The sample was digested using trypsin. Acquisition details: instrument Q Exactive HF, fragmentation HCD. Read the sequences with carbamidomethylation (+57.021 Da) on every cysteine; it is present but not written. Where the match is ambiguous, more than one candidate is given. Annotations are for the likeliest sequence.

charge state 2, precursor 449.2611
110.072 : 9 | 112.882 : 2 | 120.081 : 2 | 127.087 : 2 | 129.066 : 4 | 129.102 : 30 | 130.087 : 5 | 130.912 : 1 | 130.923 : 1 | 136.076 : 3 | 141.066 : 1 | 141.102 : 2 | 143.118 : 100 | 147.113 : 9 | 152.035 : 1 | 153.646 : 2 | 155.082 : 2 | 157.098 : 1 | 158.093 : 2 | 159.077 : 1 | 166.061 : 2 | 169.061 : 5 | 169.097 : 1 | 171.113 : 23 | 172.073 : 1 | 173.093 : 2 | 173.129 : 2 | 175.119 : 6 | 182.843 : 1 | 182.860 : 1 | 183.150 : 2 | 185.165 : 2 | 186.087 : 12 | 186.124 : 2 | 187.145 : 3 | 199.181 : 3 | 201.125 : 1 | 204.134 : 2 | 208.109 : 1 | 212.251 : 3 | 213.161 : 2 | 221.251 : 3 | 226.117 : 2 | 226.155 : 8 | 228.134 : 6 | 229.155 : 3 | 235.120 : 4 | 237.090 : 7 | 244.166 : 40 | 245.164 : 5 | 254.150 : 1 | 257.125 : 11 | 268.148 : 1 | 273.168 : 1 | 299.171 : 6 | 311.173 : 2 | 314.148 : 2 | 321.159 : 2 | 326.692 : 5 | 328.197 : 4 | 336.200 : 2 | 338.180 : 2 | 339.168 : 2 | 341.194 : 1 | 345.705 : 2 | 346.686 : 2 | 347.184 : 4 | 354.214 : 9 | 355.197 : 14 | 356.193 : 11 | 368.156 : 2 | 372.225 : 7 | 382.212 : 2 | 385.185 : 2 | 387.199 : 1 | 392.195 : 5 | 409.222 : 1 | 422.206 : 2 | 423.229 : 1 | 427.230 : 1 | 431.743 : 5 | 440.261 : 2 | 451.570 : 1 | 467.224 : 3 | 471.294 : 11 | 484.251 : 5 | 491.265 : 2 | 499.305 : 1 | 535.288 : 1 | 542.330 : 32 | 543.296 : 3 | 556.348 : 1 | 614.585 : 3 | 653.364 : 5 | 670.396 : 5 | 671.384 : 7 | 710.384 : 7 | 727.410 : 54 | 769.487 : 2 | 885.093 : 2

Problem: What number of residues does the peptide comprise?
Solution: It contains 9 residues.

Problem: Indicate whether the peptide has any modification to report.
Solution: The answer is no.

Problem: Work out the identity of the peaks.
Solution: 147.113 -> y1, 244.166 -> y2, 372.225 -> y3, 471.294 -> y4, 542.330 -> y5, 727.410 -> y7, 171.113 -> b2, 228.134 -> b3, 356.193 -> b4, 427.230 -> b5, 129.102 -> y1-H2O, 130.087 -> y1-NH3, 226.155 -> y2-H2O, 354.214 -> y3-H2O, 355.197 -> y3-NH3, 653.364 -> y6-NH3, 710.384 -> y7-NH3, 338.180 -> b4-H2O, 339.168 -> b4-NH3, 409.222 -> b5-H2O, 143.118 -> a2, 328.197 -> a4, 440.261 -> precursor-H2O²⁺, 158.093 -> int(GQ-CO), 186.087 -> int(GQ), 226.117 -> int(QP), 257.125 -> int(GQA), 299.171 -> int(IGQ)

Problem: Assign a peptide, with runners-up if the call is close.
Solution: GIGQAVQPK (confidence 99%)

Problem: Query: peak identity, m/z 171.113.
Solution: Ion b2 is the peak at m/z 171.113: the first 2 residues (GI), charge 1+.

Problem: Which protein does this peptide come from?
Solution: Large ribosomal subunit protein eL8A (RPL8A, P17076), residues 35 to 43 (shared; other genes: 1).

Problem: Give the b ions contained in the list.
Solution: b2, b3, b4 and b5.